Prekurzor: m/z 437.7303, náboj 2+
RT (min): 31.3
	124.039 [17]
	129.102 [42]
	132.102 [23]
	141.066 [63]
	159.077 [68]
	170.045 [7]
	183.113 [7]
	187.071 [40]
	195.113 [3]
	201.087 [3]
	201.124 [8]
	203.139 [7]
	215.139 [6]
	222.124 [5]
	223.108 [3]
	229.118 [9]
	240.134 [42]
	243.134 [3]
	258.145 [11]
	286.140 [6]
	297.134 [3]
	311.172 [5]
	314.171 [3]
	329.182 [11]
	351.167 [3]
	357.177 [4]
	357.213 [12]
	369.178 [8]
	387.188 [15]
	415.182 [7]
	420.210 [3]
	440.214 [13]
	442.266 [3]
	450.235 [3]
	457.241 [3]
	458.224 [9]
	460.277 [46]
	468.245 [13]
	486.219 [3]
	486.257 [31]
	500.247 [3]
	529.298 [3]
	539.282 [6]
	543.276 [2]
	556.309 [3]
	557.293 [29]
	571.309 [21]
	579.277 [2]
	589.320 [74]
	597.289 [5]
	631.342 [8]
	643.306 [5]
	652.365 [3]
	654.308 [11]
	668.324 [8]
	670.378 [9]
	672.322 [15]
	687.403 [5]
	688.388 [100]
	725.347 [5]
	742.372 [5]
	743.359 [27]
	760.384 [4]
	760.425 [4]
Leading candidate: GEVEKEAL
Posterior probability: 99%
Modified residues: none | Error: +1.9 ppm | Explained intensity: 62% | Organism: Homo sapiens | Stretches of unproven order: G1-E2
Fragment ions:
	124.039 [17] n/a
	129.102 [42] n/a
	132.102 [23] y1
	141.066 [63] n/a
	159.077 [68] a2
	170.045 [7] n/a
	183.113 [7] n/a
	187.071 [40] b2
	195.113 [3] n/a
	201.087 [3] int. EA
	201.124 [8] int. EV-CO
	203.139 [7] y2
	215.139 [6] n/a
	222.124 [5] n/a
	223.108 [3] n/a
	229.118 [9] int. EV
	240.134 [42] n/a
	243.134 [3] n/a
	258.145 [11] a3
	286.140 [6] b3
	297.134 [3] n/a
	311.172 [5] int. KEA-H2O
	314.171 [3] y3-H2O
	329.182 [11] int. KEA
	351.167 [3] n/a
	357.177 [4] n/a
	357.213 [12] int. VEK
	369.178 [8] n/a
	387.188 [15] a4
	415.182 [7] b4
	420.210 [3] n/a
	440.214 [13] n/a
	442.266 [3] y4-H2O
	450.235 [3] n/a
	457.241 [3] n/a
	458.224 [9] int. EKEA
	460.277 [46] y4
	468.245 [13] n/a
	486.219 [3] n/a
	486.257 [31] int. EVEK
	500.247 [3] n/a
	529.298 [3] n/a
	539.282 [6] n/a
	543.276 [2] b5
	556.309 [3] n/a
	557.293 [29] n/a
	571.309 [21] y5-H2O
	579.277 [2] n/a
	589.320 [74] y5
	597.289 [5] n/a
	631.342 [8] n/a
	643.306 [5] n/a
	652.365 [3] n/a
	654.308 [11] b6-H2O
	668.324 [8] n/a
	670.378 [9] y6-H2O
	672.322 [15] b6
	687.403 [5] n/a
	688.388 [100] y6
	725.347 [5] b7-H2O
	742.372 [5] n/a
	743.359 [27] b7
	760.384 [4] n/a
	760.425 [4] n/a

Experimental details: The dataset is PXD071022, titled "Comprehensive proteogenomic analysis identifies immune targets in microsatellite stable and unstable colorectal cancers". This sample is of Homo sapiens origin. Experimental condition: material: primary tumor tissue (large intestine); clinical group: colorectal adenocarcinoma; extract: HLA class I peptides (W6/32 immunoprecipitation). Peptides analyzed as is, no protease digest. MS used: Orbitrap Ascend.